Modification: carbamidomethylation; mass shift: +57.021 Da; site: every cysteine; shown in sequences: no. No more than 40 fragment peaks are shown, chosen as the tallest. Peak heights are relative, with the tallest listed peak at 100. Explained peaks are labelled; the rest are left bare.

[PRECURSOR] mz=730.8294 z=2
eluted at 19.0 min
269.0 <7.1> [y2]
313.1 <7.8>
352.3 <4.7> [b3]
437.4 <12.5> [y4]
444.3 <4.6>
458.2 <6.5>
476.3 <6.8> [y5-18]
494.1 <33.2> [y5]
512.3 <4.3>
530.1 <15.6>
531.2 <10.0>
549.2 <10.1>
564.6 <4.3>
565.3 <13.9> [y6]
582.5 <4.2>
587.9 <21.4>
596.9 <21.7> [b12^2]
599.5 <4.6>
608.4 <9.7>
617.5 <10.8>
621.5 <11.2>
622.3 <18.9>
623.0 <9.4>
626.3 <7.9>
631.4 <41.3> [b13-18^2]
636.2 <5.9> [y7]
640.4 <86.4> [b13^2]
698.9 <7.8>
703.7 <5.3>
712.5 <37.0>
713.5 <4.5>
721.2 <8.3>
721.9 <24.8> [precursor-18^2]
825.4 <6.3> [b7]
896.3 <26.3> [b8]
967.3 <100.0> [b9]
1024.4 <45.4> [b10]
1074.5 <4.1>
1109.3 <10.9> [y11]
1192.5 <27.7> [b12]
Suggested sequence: TLHPDNM(ox)AAGPASY, very strong
PTMs: oxidation on M7; Precursor mass error: +2.8 ppm; Explained intensity: 68%; Backbone bonds with an ion: 7 of 13; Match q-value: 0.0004; Measured neutral mass: 1459.644 Da

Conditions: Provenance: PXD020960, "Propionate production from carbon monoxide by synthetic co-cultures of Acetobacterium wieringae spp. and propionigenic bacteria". Species listed for the study: Acetobacterium wieringae and Anaerotignum neopropionicum DSM 3847. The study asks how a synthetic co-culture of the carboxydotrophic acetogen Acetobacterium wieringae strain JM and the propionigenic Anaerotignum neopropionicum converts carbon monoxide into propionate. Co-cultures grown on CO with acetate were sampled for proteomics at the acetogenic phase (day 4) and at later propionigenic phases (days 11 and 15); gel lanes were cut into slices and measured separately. Conditions of this sample: strain: Acetobacterium wieringae strain JM + Anaerotignum neopropionicum DSM 3847; material: cell pellet; treatment: carbon monoxide with 20 mM acetate; medium: basal medium with 1 mM formate, 0.1 g/L yeast extract, 20 mM acetate, CO/N2/CO2 (50:30:20) headspace; time: day 15; extract: SDS lysate, in-gel trypsin digest; fraction: gel slice 3. The digestion used trypsin. Fragmentation was carried out by CID, with LTQ Orbitrap as the instrument. Fragment masses are of low resolution, good to about 0.5 m/z.